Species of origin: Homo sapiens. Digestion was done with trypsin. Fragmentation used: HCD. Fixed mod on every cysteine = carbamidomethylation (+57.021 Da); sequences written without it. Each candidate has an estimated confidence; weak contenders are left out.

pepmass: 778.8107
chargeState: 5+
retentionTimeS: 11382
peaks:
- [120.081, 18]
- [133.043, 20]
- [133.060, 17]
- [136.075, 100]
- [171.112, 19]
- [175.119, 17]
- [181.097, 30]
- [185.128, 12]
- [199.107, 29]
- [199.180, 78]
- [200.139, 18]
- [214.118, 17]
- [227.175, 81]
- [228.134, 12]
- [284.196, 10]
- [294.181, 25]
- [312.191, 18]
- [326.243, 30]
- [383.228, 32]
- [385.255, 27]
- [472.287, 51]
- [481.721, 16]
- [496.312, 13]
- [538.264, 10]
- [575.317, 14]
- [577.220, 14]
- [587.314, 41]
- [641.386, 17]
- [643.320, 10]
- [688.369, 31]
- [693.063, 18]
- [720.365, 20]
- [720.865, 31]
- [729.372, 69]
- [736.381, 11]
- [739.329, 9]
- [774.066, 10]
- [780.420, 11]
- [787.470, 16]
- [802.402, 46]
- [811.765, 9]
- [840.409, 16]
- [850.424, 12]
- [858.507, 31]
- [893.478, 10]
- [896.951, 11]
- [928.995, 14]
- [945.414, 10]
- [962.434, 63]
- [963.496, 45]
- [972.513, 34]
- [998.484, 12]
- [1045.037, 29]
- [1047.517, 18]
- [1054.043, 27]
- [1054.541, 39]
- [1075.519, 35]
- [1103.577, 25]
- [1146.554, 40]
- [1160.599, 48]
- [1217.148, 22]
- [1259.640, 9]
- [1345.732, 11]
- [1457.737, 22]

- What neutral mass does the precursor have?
  Multiplying (m/z − 1.00728) by 5 gives a neutral mass of 3889.017 Da.

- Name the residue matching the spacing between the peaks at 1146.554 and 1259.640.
  That is a gap of 113.086, so it matches leucine or isoleucine (L/I) (residue mass 113.084).

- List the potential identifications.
  LLVVTDPRADHQPLTEASYVNLPTIALCNTDSPLR
Conf.: confident
Alternative assignments: -

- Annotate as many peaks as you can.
  C(cam) immonium at 133.043, Y immonium at 136.075, internal PT-CO at 171.112, y1 at 175.119, internal PT-H2O at 181.097, internal IA at 185.128, internal PT at 199.107, a2 at 199.180, internal VN at 214.118, b2 at 227.175, y4-NH3(2+) at 228.134, internal PLT-H2O at 294.181, internal PLT at 312.191, b3 at 326.243, internal PTIA at 383.228, y3 at 385.255, y4 at 472.287, y8(2+) at 481.721, internal PTIAL at 496.312, y9(2+) at 538.264, y5 at 587.314, b6 at 641.386, y13-H2O(2+) at 720.365, y13-NH3(2+) at 720.865, y13(2+) at 729.372, b21(3+) at 774.066, y7 at 802.402, b22(3+) at 811.765, b16(2+) at 893.478, b17(2+) at 928.995, y8-NH3 at 945.414, y8 at 962.434, b18(2+) at 972.513, b19-H2O(2+) at 1045.037, b19(2+) at 1054.043, b19(2+) 13C at 1054.541, y9 at 1075.519, b20(2+) at 1103.577, y10 at 1146.554, b21(2+) at 1160.599, b22(2+) at 1217.148, y11 at 1259.640, b12 at 1345.732, y13 at 1457.737